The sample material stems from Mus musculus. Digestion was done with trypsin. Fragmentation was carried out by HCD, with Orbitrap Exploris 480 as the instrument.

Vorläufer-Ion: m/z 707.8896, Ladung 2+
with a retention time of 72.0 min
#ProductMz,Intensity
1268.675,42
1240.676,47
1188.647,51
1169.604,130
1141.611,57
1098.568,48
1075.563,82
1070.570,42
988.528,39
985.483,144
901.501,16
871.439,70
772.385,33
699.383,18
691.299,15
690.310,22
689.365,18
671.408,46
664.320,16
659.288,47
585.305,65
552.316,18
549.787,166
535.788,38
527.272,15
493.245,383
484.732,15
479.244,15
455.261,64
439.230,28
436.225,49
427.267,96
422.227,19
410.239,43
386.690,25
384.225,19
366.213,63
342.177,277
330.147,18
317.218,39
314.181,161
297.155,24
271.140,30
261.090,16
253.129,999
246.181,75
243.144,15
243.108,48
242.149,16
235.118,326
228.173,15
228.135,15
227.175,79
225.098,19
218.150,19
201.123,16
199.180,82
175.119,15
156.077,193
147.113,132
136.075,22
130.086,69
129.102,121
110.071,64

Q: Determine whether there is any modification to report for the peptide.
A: No modification to report.

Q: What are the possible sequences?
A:
1. SHRYDLVNLAVK (99%)

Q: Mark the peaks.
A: b8²⁺ (493.245); b9²⁺ (549.787); b8 (985.483); y1 (147.113); b10 (1169.604); y1-H2O (129.102); y2 (246.181); b7 (871.439); y1-NH3 (130.086); b10²⁺ (585.305); imm(H) (110.071); a10 (1141.611); b7²⁺ (436.225); b9 (1098.568); b5 (659.288); a11 (1240.676); a9 (1070.570); b11 (1268.675); y3 (317.218); b6²⁺ (386.690); imm(Y) (136.075); b2 (225.098); precursor-NH3²⁺ (699.383); b8-NH3²⁺ (484.732)